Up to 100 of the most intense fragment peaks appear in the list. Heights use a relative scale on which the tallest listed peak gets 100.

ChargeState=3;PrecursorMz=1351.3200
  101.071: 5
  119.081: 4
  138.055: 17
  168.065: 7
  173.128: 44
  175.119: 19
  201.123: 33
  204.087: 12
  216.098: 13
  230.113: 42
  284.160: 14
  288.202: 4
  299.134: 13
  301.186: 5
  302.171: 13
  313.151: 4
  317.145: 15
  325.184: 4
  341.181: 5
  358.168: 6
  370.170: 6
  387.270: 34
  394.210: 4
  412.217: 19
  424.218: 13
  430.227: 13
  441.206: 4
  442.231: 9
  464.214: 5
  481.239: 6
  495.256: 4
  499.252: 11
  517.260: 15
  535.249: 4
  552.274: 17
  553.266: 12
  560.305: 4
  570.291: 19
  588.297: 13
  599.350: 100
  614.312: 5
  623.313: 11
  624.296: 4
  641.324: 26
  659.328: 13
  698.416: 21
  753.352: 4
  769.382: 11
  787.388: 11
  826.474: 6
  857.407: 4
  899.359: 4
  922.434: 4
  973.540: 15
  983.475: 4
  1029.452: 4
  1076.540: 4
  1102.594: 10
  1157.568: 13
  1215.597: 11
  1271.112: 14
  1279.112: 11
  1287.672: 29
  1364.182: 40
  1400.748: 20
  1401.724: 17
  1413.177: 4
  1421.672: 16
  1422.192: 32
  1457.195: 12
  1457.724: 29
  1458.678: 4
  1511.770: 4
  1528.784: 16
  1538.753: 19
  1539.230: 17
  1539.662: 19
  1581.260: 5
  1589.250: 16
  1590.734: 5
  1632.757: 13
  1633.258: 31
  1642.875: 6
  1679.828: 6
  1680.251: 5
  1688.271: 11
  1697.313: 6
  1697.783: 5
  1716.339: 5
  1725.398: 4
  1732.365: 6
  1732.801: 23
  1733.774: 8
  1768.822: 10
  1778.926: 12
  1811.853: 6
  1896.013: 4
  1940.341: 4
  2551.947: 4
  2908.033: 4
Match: SLTQSAAQSTYADGIQDYWADHLQLGQEFQVPDVLR at M+1 (prob. 0.60); alternatively SLTQSAAQSTYADGIQDYWADHLQ(deam)LGQEFQVPDVLR (prob. 0.25)
A deamidated peptide is hard to tell from a heavier isotope of the unmodified one.
From protein: Protein SPATA31F1 (SPATA31F1, Q6ZU69) | Residues: 180-215 | Species: Homo sapiens | Neutral mass: 4050.938 Da (M+1 peak)
Fragment annotation (best match): imm Q at 101.07, a2 at 173.13, y1 at 175.12, b2 at 201.12, int QS at 216.10, int TQ at 230.11, b3-18 at 284.16, y2 at 288.20, int TQS-18 at 299.13, b3 at 302.17, int TQS at 317.15, int QVP at 325.18, int QSAA at 358.17, y3 at 387.27, b4-18 at 412.22, b4 at 430.23, b5-18 at 499.25, b5 at 517.26, a6 at 560.31, b6-18 at 570.29, b6 at 588.30, y5 at 599.35, b7-18 at 641.32, b7 at 659.33, y6 at 698.42, b8-18 at 769.38, b8 at 787.39, y7 at 826.47, b9-17 at 857.41, y8 at 973.54, y9 at 1102.59, y19^2 at 1157.57, y21^2 at 1279.11, y11 at 1287.67, y23^2 at 1364.18, y12 at 1400.75, y24-17^2 at 1413.18, y24^2 at 1421.67, y25^2 at 1457.20, y13-17 at 1511.77, y13 at 1528.78, y26^2 at 1538.75, y27^2 at 1589.25, y28^2 at 1632.76, y28^2 13C at 1633.26, y29-17^2 at 1688.27, y30^2 at 1732.37, y15 at 1778.93

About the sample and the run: The sample comes from Homo sapiens. Sample details: material: ejaculated spermatozoa. Enzyme: trypsin. Fragmentation by HCD.